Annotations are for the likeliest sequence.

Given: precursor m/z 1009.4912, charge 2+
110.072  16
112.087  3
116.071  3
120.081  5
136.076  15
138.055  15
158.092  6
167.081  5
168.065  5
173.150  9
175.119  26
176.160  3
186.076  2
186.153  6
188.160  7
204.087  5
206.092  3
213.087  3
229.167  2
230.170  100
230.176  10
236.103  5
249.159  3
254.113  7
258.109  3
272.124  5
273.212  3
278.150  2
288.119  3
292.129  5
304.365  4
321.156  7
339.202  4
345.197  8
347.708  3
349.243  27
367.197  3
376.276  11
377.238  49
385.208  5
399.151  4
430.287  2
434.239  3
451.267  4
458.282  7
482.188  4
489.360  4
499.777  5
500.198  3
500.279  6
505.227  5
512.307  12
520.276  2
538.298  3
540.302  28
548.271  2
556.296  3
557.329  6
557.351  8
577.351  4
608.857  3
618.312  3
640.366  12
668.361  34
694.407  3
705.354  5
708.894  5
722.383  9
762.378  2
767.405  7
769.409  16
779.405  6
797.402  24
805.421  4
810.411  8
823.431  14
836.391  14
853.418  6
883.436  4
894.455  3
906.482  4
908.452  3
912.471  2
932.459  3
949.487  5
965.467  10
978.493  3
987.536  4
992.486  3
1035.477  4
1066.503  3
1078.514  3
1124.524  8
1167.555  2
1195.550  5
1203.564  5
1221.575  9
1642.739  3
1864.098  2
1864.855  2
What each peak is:
112.087 imm. R-NH3
120.081 imm. F
136.076 imm. Y
158.092 y1-NH3
175.119 y1
213.087 internal PN[Deamidated]
230.170 intact tag
254.113 internal PSS-H2O
258.109 internal QE
272.124 internal PSS
288.119 internal GET
292.129 internal YQ
321.156 y2-NH3
349.243 a1
377.238 b1
385.208 internal PSSL
399.151 internal EPN[Deamidated]G
434.239 y3-NH3
451.267 y3
500.198 internal PN[Deamidated]GET
512.307 a2
538.298 y4
540.302 b2
548.271 internal PSSLY
640.366 a3
668.361 b3
705.354 y6-NH3
722.383 y6
769.409 a4
797.402 b4
805.421 y7-H2O
823.431 y7
894.455 b5
1066.503 b7
1124.524 y10
1167.555 a8
1195.550 b8
1203.564 y11-H2O
1221.575 y11
Best match: [TMT6plex]-FYQEPN[Deamidated]GETPSSLYR, fairly confident, 95%
Modified residues: a TMT 6/10/11-plex tag on the N-terminus and deamidation on N6
Calculated monoisotopic mass: 2016.9632 Da
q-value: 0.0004
Protein match: THO complex subunit 2 (THOC2, Q8NI27)
Position in protein: 254-268
Species: Homo sapiens
Precursor neutral mass: 2016.968 Da

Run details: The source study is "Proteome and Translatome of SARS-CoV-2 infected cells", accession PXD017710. The sample material stems from Homo sapiens. Conditions of this sample: run type: fraction series; material: cells; fraction: 3. The peptides result from digestion with trypsin. MS2 spectra: HCD, acquired on Q Exactive HF.